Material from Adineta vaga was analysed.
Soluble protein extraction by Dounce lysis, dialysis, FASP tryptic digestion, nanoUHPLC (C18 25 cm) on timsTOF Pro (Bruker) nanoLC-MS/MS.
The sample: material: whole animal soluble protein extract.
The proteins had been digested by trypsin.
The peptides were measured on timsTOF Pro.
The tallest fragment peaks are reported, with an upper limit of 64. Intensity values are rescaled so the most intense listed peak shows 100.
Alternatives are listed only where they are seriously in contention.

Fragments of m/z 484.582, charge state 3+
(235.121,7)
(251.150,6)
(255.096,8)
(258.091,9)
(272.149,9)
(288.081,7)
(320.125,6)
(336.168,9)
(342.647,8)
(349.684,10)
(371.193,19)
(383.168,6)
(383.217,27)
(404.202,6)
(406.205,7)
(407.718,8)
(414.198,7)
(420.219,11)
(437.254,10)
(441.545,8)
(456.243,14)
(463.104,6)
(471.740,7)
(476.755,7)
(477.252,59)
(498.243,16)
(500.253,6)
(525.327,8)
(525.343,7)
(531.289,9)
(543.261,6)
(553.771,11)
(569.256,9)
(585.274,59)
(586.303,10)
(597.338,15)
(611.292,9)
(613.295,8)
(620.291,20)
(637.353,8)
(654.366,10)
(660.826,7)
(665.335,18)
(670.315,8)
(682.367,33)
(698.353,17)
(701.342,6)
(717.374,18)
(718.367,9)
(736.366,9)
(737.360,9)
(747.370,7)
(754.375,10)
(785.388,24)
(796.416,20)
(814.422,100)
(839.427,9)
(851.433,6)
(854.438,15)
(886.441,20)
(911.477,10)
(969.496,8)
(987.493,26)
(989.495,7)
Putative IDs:
- LVDHTTSLSDHAR	0.99
Modifications: none
Molecular formula: C60H98N20O22
Calculated monoisotopic mass: 1450.7165 Da
Backbone bonds with an ion: 8 of 12
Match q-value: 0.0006
Observed mass: 1450.724 Da
Peak assignments:
585.274 y5
383.217 y3
987.493 y9
785.388 y7
886.441 y8
620.291 y11 2+
498.243 y4
553.771 y10-H2O 2+
349.684 y6 2+
754.375 b7
736.366 b7-H2O
611.292 y11-H2O 2+
660.826 y12-H2O 2+